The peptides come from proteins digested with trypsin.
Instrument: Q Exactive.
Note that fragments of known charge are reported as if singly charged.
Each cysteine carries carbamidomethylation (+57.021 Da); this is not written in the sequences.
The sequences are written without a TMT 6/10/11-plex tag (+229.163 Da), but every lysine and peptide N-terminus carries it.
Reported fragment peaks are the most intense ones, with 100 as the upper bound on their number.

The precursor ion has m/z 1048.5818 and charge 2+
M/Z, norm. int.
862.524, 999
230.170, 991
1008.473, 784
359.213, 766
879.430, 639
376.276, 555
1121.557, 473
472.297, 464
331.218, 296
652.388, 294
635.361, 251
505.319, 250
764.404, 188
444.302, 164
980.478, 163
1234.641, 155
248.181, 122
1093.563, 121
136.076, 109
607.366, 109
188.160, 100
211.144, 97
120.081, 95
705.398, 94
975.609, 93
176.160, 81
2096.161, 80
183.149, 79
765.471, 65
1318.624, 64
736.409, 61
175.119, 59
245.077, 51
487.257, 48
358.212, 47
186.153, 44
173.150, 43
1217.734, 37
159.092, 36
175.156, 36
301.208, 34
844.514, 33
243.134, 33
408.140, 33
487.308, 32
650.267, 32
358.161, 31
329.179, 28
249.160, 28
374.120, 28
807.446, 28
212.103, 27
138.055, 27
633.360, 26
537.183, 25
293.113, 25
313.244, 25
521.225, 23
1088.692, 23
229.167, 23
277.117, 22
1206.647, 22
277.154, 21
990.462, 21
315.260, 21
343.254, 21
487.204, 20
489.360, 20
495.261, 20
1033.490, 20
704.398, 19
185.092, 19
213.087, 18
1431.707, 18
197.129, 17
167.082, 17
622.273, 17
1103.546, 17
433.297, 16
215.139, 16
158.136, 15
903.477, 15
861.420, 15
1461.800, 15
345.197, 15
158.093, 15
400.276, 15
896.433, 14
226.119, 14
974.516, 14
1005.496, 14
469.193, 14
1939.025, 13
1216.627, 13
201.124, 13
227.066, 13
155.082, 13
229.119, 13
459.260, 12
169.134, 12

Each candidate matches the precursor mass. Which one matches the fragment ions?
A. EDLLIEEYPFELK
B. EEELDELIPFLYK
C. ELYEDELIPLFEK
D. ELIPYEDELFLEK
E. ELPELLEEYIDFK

The answer is C.

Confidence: very strong, 99%
Identified fragments: y5 (862.524), tag ion (230.170), b6 (1008.473), b1 (359.213), b5 (879.430), y1 (376.276), b7 (1121.557), b2 (472.297), a1 (331.218), y3 (652.388), b3 (635.361), y2 (505.319), b4 (764.404), a2 (444.302), a6 (980.478), b8 (1234.641), a7 (1093.563), Y immonium (136.076), a3 (607.366), int(IP) (211.144), F immonium (120.081), y6 (975.609), precursor (2096.161), int(IP-28) (183.149), y4 (765.471), a4 (736.409), int(ED) (245.077), int(PLFE) (487.257), int(PLF) (358.212), y8 (1217.734), y5-18 (844.514), int(EL) (243.134), int(YED) (408.140), y2-18 (487.308), int(DEL) (358.161), int(LY-28) (249.160), int(EDE) (374.120), int(YEDE) (537.183), int(YE) (293.113), int(LYED) (521.225), y7 (1088.692), int(FE) (277.117), a8 (1206.647), int(LY) (277.154), b6-18 (990.462), int(EDEL) (487.204), b7-18 (1103.546), int(EL-28) (215.139), b5-18 (861.420), y10 (1461.800), b8-18 (1216.627), int(ED-18) (227.066)